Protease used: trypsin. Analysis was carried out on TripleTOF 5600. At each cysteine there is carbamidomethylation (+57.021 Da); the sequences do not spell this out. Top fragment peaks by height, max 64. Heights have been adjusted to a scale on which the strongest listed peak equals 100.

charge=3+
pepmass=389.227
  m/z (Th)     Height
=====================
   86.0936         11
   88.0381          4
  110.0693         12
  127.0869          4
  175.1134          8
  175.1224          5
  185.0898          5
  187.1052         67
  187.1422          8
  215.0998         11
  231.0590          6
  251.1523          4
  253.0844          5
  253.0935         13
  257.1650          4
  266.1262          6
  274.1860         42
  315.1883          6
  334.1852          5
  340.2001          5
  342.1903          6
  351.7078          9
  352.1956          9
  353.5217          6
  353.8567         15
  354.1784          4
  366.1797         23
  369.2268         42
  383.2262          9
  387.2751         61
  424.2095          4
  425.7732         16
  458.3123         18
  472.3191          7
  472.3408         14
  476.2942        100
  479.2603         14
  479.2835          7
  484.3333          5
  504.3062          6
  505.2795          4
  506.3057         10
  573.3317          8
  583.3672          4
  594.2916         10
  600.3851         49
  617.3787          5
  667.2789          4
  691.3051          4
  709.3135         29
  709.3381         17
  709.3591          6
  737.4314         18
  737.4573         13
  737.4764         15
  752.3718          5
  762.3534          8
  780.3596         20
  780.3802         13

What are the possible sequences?
DVTLHQALLR
Match confidence: 98%
Other candidates: none

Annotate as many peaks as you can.
y1 +R at 175.1224, y4 +ALL at 472.3191, y5 +Q at 600.3851, y6 +H at 737.4314, y6^2 at 369.2268, y7^2 +L at 425.7732, y8^2 +T at 476.2942, b2 +DV at 215.0998, y5-NH3 at 583.3672, a1 at 88.0381, a2 at 187.1052, prec-H2O^3 at 383.2262, LH internal at 251.1523, HQ internal at 266.1262, imm L/I at 86.0936, imm H at 110.0693

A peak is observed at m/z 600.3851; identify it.
Assignment for m/z 600.3851: y5, i.e. the last 5 residues (QALLR), charge 1+.

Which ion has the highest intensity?
Peak at m/z 476.2942, assigned y8^2: the last 8 residues (TLHQALLR), charge 2+.